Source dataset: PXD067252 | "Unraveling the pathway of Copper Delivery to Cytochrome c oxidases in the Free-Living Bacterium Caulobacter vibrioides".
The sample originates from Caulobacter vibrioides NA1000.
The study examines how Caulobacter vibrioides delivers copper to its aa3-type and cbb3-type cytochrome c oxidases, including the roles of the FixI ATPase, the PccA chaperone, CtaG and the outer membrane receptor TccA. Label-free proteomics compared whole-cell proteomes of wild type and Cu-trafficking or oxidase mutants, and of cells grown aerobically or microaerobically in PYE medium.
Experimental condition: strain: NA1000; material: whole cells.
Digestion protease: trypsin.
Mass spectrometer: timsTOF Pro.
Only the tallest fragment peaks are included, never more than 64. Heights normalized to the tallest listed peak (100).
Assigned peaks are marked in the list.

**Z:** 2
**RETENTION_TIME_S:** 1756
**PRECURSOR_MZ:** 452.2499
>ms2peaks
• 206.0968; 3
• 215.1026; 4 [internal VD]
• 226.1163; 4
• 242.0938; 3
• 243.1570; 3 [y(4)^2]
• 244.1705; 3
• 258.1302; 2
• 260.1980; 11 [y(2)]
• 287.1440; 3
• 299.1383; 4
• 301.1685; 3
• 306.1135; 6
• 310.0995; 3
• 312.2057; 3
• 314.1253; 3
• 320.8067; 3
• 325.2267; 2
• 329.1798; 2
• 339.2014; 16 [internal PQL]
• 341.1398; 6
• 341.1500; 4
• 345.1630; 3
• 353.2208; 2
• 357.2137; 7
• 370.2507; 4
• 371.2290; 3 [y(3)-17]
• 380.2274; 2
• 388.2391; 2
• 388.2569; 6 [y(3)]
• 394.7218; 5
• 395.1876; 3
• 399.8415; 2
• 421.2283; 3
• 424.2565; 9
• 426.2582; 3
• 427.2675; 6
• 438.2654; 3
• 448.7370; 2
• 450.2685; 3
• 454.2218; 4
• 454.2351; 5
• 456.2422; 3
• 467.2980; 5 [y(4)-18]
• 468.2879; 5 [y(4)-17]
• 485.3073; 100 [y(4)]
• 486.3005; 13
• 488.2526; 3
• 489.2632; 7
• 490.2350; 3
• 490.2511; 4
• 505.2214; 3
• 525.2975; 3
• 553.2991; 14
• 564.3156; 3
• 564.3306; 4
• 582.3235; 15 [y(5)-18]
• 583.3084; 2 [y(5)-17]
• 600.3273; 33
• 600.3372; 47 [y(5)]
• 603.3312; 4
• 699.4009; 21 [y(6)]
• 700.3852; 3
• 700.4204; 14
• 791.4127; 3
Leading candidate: GFVDPQLK
Posterior probability: 0.99
Formula: C42H66N10O12
Intensity explained: 49%
Bond coverage: 5 of 7
From protein: glutathione transferase (CCNA_02936, A0A0H3CAC6)
Location: 140-147
Species: Caulobacter vibrioides
Neutral mass: 902.485 Da